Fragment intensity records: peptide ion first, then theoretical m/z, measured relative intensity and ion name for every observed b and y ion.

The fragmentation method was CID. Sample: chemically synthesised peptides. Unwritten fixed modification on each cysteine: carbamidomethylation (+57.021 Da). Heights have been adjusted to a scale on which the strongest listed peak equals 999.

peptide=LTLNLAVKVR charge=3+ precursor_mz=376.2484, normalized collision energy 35
175.119 4 y1
201.645 2 y3 2+
215.139 158 b2
251.179 2 y4 2+
274.187 3 y2
286.698 4 y5 2+
328.223 1 b3
343.240 12 y6 2+
400.261 69 y7 2+
402.282 7 y3
442.266 2 b4
456.803 999 y8 2+
476.813 1 b9 2+
501.351 9 y4
507.327 435 y9 2+
555.350 3 b5
572.388 9 y5
626.387 1 b6
685.472 2 y6
799.515 2 y7

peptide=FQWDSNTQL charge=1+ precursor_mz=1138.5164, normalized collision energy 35
361.208 9 y3
462.214 40 b3
475.251 19 y4
562.283 84 y5
577.241 145 b4
664.273 92 b5
677.310 103 y6
778.315 239 b6
863.389 630 y7
879.363 399 b7
991.448 90 y8
1007.422 999 b8

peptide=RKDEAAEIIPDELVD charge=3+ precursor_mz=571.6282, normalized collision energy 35
233.113 68 y2
265.140 1 b4 2+
285.203 3 b2
336.177 8 b6 2+
346.197 15 y3
400.230 12 b3
457.241 102 b8 2+
475.240 19 y4
513.783 341 b9 2+
529.273 32 b4
562.309 139 b10 2+
590.267 5 y5
600.310 9 b5
619.822 14 b11 2+
671.347 13 b6
684.344 140 b12 2+
687.320 117 y6
740.886 999 b13 2+
790.420 149 b14 2+
800.390 35 b7
800.404 35 y7
913.474 13 b8
913.488 13 y8
1026.558 8 b9
1042.530 2 y9
1123.611 1 b10
1238.638 1 b11

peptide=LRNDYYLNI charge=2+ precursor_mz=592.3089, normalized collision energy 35
246.145 349 y2
250.135 1 b4 2+
270.192 12 b2
359.229 145 y3
384.235 10 b3
413.198 18 b6 2+
469.740 227 b7 2+
499.262 34 b4
522.292 154 y4
526.762 999 b8 2+
535.767 30 y8 2+
662.326 226 b5
685.356 21 y5
800.383 5 y6
825.389 360 b6
914.425 30 y7
938.473 989 b7
1052.516 188 b8
1070.526 10 y8

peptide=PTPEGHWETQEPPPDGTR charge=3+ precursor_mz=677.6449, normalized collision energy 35
199.108 33 b2
224.611 1 y4 2+
273.138 16 y5 2+
276.167 5 y2
296.160 2 b3
310.145 10 b6 2+
321.664 65 y6 2+
333.188 72 y3
370.190 449 y7 2+
403.185 11 b7 2+
425.203 14 b4
434.712 13 y8 2+
448.215 14 y4
467.706 22 b8 2+
482.225 12 b5
498.741 24 y9 2+
518.230 20 b9 2+
545.268 95 y5
549.265 36 y10 2+
582.259 77 b10 2+
619.283 74 b6
642.321 156 y6
646.781 617 b11 2+
695.307 105 b12 2+
706.826 47 y12 2+
739.373 659 y7
743.833 21 b13 2+
775.355 5 y13 2+
792.360 6 b14 2+
803.866 57 y14 2+
805.363 30 b7
868.387 94 y15 2+
868.416 94 y8
878.384 6 b16 2+
916.914 999 y16 2+
934.405 59 b8
967.437 50 y17 2+
996.474 23 y9
1035.453 31 b9
1097.522 9 y10
1163.512 18 b10
1292.554 139 b11
1389.607 2 b12
1412.644 5 y12

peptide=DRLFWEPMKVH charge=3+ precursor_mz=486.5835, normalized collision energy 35
156.077 281 y1
192.124 5 y3 2+
193.113 6 b3 2+
255.145 99 y2
257.644 19 y4 2+
272.135 45 b2
306.170 679 y5 2+
359.687 134 b5 2+
370.692 37 y6 2+
383.240 98 y3
385.219 103 b3
424.208 179 b6 2+
463.731 93 y7 2+
472.735 300 b7 2+
514.281 166 y4
532.288 355 b4
537.266 35 y8 2+
538.255 95 b8 2+
593.807 82 y9 2+
602.303 176 b9 2+
611.333 999 y5
651.837 362 b10 2+
671.858 47 y10 2+
718.367 410 b5
740.376 33 y6
847.410 383 b6
926.455 2 y7
944.462 3 b7
1073.524 1 y8
1075.503 12 b8
1186.608 1 y9
1203.598 6 b9

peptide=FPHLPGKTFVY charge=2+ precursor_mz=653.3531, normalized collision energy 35
245.128 4 b2
281.150 25 y2
296.666 1 b5 2+
325.176 1 b6 2+
329.184 1 y5 2+
382.187 23 b3
389.224 2 b7 2+
406.221 2 y7 2+
428.218 3 y3
439.748 5 b8 2+
462.763 7 y8 2+
495.271 111 b4
529.266 3 y4
531.293 999 y9 2+
562.816 133 b10 2+
579.819 20 y10 2+
592.324 5 b5
649.346 1 b6
657.361 1 y5
714.382 4 y6
777.441 12 b7
811.435 457 y7
878.488 3 b8
924.519 35 y8
1025.557 12 b9
1061.578 16 y9
1124.625 6 b10
1158.631 1 y10

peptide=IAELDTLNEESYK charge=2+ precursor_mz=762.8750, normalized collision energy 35
310.176 56 y2
314.171 235 b3
385.172 2 y6 2+
397.208 200 y3
427.255 160 b4
492.238 8 y8 2+
526.251 188 y4
542.282 191 b5
549.751 16 y9 2+
606.293 33 y10 2+
643.330 174 b6
655.293 213 y5
670.814 177 y11 2+
706.333 124 y12 2+
756.414 1 b7
769.336 688 y6
870.457 65 b8
882.420 413 y7
983.468 624 y8
999.499 91 b9
1098.495 999 y9
1128.542 119 b10
1211.579 452 y10
1215.574 39 b11
1340.622 233 y11
1378.637 38 b12
1411.659 50 y12

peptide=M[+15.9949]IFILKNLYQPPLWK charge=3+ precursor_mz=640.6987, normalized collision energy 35
223.642 1 y3 2+
261.127 98 b2
272.168 9 y4 2+
320.694 50 y5 2+
333.192 29 y2
384.724 15 y6 2+
408.195 116 b3
438.754 7 b7 2+
446.276 25 y3
466.255 56 y7 2+
495.296 87 b8 2+
521.279 88 b4
543.329 79 y4
576.828 131 b9 2+
579.819 31 y9 2+
634.363 22 b5
640.382 1 y5
640.857 1 b10 2+
689.384 11 b11 2+
700.408 198 y11 2+
737.910 10 b12 2+
756.951 260 y12 2+
762.458 34 b6
768.440 239 y6
794.452 12 b13 2+
830.485 999 y13 2+
876.501 44 b7
887.027 27 y14 2+
887.492 41 b14 2+
931.504 92 y7
989.585 112 b8
1044.588 10 y8
1152.649 55 b9
1158.631 7 y9
1280.707 24 b10
1286.726 1 y10
1399.810 1 y11
1587.897 1 b13

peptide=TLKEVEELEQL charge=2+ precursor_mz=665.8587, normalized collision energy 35
215.139 49 b2
260.160 203 y2
286.176 2 b5 2+
343.234 42 b3
389.203 160 y3
415.219 10 b7 2+
471.761 71 b8 2+
472.277 67 b4
502.287 191 y4
536.282 401 b9 2+
558.793 37 y9 2+
571.345 422 b5
600.311 999 b10 2+
615.335 82 y10 2+
631.330 206 y5
700.388 360 b6
760.372 246 y6
829.430 384 b7
859.441 29 y7
942.514 687 b8
988.483 85 y8
1071.557 608 b9
1116.578 121 y9
1199.615 55 b10
1229.662 1 y10